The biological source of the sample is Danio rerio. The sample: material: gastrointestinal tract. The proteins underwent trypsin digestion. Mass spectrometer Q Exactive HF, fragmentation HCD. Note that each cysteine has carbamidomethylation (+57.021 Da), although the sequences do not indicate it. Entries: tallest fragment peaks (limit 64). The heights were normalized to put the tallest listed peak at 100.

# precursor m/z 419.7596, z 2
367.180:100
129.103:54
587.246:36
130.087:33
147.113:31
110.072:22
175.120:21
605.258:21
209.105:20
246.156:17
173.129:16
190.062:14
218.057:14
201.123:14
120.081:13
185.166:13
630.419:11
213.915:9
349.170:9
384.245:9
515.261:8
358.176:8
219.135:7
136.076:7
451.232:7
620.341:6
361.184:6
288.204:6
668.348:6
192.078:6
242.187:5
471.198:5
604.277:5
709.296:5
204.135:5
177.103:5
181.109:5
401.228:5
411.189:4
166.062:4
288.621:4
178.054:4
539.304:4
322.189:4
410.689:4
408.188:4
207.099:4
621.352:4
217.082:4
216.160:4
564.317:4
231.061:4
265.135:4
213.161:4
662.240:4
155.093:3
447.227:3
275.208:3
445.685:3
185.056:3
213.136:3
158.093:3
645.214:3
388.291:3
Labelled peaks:
Imm-H: 110.07
y(1)-H2O: 129.10
y(1)-NH3: 130.09
y(1): 147.11
a(2): 181.11
b(2): 209.11
y(2): 275.21
b(3): 322.19
y(6)(2+): 384.25
y(3): 388.29
b(4): 451.23
b(5): 564.32
y(5): 630.42
Rank 1: AHLEIKK (99%)
PTMs: none | Formula: C38H67N11O10 | Monoisotopic mass: 837.5072 Da | Precursor mass error: -3.1 ppm | Share of listed intensity explained: 30% | Cleavages seen: 6 of 6 | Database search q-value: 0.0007 | From protein: Lanosterol 14-alpha demethylase (cyp51, Q1JPY5) | Residues: 248-254 | Neutral mass: 837.505 Da | Stretches of unproven order: none